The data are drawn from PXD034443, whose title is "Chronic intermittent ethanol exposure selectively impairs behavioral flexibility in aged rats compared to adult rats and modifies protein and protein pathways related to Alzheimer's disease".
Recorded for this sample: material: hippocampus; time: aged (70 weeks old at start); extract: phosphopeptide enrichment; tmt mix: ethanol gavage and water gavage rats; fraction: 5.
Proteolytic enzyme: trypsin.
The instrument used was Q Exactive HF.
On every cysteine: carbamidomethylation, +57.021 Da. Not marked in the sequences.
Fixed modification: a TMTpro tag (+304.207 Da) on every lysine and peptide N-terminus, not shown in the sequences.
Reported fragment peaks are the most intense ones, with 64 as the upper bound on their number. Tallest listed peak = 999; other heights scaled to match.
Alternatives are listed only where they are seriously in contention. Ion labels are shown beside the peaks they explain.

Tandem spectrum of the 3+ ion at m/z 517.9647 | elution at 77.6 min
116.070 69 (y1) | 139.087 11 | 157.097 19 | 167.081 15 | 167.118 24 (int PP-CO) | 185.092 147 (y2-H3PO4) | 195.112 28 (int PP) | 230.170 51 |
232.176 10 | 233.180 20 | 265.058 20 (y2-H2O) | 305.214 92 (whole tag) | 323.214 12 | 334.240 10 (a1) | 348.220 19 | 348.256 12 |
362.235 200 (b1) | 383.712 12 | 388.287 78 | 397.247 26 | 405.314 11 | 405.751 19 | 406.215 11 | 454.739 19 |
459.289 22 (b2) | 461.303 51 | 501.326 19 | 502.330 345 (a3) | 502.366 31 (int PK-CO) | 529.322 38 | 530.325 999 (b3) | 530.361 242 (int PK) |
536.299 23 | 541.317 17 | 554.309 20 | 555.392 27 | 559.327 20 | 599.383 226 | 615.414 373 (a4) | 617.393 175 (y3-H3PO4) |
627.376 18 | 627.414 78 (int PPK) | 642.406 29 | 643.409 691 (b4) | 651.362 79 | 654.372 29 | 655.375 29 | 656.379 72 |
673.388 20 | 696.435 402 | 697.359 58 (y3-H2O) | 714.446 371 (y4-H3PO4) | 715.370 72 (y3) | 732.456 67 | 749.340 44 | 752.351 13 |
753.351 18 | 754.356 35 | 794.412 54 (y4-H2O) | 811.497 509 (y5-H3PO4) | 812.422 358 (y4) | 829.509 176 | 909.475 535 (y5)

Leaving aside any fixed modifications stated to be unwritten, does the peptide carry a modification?
Yes, this peptide has phosphorylation on S8.

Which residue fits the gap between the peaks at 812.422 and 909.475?
The difference is 97.053, which corresponds to proline (P), residue mass 97.053.

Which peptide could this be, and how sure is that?
GPALPPKS(ph)P
Match probability: 99%

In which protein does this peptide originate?
Outer kinetochore KNL1 complex subunit ZWINT (Zwint, Q8VIL3), residues 258 to 266; it is shared, with other genes numbering 1.

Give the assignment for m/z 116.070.
m/z 116.070 is assigned as y1, that is, the last residue (P), charge 1+.